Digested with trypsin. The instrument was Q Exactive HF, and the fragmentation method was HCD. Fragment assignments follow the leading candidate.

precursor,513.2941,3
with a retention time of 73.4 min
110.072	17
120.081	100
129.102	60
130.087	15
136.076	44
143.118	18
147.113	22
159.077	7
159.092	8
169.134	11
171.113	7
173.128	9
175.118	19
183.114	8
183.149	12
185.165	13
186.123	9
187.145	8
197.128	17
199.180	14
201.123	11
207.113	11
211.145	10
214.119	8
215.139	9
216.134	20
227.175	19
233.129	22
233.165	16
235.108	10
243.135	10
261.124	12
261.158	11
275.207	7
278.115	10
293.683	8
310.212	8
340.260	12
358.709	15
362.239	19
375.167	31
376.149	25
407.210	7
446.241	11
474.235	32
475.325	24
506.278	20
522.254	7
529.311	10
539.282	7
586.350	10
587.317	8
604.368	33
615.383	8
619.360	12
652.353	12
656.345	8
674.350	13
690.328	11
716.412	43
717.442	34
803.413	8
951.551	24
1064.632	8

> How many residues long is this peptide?
A total of 13 residues.

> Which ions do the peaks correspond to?
147.113 (y1 +K), 275.207 (y2 +K), 362.239 (y3 +S), 475.325 (y4 +I), 604.368 (y5 +E), 717.442 (y6 +L), 951.551 (y8 +SF), 1064.632 (y9 +L), 261.124 (b2 +PY), 375.167 (b3 +N), 474.235 (b4 +V), 587.317 (b5 +L), 674.350 (b6 +S), 129.102 (y1-H2O), 130.087 (y1-NH3), 586.350 (y5-H2O), 293.683 (y5-H2O^2), 656.345 (b6-H2O), 803.413 (b7-H2O), 233.129 (a2), 446.241 (a4), 173.128 (internal LS-CO), 183.114 (internal LS-H2O), 186.123 (internal NV-CO), 201.123 (internal LS), 207.113 (internal SF-CO), 214.119 (internal NV), 215.139 (internal LE-CO), 216.134 (internal SK), 233.165 (internal FL-CO), 235.108 (internal SF), 243.135 (internal LE), 261.158 (internal FL), 278.115 (internal YN), 120.081 (imm. F), 136.076 (imm. Y)

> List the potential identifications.
PYNVLSFLEISKK
Est. probability: 99%
Runners-up: none

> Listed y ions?
y1, y2, y3, y4, y5, y6, y8 and y9.